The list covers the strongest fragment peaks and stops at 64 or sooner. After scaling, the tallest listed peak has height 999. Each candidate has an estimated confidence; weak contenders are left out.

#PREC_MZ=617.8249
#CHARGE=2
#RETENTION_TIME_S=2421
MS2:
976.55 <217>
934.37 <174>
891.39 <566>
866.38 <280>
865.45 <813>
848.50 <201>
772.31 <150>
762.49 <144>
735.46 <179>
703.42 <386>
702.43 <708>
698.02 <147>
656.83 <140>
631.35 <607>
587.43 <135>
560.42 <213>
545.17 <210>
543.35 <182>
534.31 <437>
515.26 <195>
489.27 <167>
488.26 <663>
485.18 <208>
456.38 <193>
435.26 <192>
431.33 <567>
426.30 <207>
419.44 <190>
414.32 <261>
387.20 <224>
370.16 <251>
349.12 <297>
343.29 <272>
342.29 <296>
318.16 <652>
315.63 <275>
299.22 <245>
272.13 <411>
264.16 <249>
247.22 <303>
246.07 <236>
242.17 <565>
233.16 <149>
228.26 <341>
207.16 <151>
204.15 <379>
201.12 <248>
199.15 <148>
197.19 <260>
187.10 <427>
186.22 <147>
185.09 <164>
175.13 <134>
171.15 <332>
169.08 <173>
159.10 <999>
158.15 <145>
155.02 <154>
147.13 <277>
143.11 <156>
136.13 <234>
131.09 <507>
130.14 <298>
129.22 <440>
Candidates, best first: {"AGLQYAAEINGK": "confident, 99%"}
Modified residues: none
Molecular formula: C54H87N15O18
Theoretical neutral mass: 1233.6354 Da
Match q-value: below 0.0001
Measured neutral mass: 1233.635 Da
Order not fixed by the main ion series: A1-L3
Ions assigned:
- 865.45: y8
- 702.43: y7
- 318.16: y3
- 631.35: y6
- 431.33: y4
- 242.17: b3
- 129.22: b2 or y1-H2O
- 703.42: y7 13C
- 204.15: y2
- 342.29: a4
- 866.38: y8 13C
- 147.13: y1
- 370.16: b4
- 136.13: Imm-Y
- 560.42: y5
- 515.26: b5-H2O

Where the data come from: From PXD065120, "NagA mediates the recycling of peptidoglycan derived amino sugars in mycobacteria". This sample is of Mycolicibacterium smegmatis origin. Recorded for this sample: material: whole cells; medium: Middlebrook 7H9; time: mid-exponential phase (OD600 0.8); genotype: wild type. Proteins were proteolysed with trypsin. Spectra were acquired on Orbitrap Fusion. Fragment masses are of low resolution, good to about 0.5 m/z.